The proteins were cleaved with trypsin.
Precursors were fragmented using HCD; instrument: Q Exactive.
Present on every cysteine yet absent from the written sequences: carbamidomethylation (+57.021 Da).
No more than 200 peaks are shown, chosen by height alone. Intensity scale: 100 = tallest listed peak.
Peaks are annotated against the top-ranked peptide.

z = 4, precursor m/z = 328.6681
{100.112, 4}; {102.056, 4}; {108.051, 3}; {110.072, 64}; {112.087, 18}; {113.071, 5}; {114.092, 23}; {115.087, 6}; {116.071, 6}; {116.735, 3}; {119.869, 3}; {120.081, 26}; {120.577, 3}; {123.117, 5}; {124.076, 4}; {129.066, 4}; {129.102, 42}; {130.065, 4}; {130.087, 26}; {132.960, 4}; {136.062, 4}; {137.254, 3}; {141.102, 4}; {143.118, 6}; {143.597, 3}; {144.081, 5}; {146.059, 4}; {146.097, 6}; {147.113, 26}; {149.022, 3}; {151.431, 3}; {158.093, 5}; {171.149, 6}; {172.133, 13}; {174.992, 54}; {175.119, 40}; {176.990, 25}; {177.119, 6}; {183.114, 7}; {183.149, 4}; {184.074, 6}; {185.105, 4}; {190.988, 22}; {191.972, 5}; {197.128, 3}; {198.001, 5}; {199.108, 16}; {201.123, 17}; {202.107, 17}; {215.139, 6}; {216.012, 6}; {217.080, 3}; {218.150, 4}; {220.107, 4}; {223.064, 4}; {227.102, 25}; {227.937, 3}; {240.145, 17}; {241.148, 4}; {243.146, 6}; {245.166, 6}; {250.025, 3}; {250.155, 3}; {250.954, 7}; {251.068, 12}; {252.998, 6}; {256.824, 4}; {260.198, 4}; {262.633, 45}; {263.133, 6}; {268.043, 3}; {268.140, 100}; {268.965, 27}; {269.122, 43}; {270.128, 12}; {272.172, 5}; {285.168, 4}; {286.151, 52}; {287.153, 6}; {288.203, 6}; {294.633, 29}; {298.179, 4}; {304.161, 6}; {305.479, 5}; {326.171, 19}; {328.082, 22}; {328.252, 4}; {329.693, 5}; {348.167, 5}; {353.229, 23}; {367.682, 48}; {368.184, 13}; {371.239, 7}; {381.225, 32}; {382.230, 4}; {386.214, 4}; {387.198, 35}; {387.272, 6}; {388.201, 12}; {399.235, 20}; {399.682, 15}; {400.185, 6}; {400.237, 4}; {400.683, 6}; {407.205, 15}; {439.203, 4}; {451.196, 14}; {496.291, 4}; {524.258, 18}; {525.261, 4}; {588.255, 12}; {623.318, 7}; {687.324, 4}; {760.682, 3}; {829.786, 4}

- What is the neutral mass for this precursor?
  With 1.00728 as the proton mass, (m/z − 1.00728) × 4 = 1310.643 Da.

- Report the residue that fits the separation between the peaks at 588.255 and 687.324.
  The interval measures 99.069 and matches valine (V), residue mass 99.068.

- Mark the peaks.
  268.140  b2-H2O
110.072  immonium H
286.151  b2
262.633  y4-CH4SO²⁺
269.122  b2-NH3
175.119  y1
387.198  y3-CH4SO
381.225  b3-H2O
294.633  y4²⁺
399.235  b3
326.171  internal PEV
112.087  immonium R-NH3
524.258  y4-CH4SO
399.682  y6-H2O²⁺
451.196  y3
588.255  y4
388.201  y3-CH4SO 13C
270.128  b2-NH3 13C
371.239  a3
263.133  y4-CH4SO²⁺ 13C
304.161  y2
287.153  b2 13C
400.185  y6-H2O²⁺ 13C
400.683  y6-H2O²⁺ 13C2
158.093  y1-NH3
102.056  a1
687.324  y5
382.230  b3-H2O 13C
400.237  b3 13C
525.261  y4-CH4SO 13C
496.291  b4

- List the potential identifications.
  ERLPEVHM(+15.99)ER 0.99

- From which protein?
  Uncharacterized protein (D9Q98_008180, A0A9D4YSZ8), residues 259 to 268.

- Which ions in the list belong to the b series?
  b2, b3 and b4.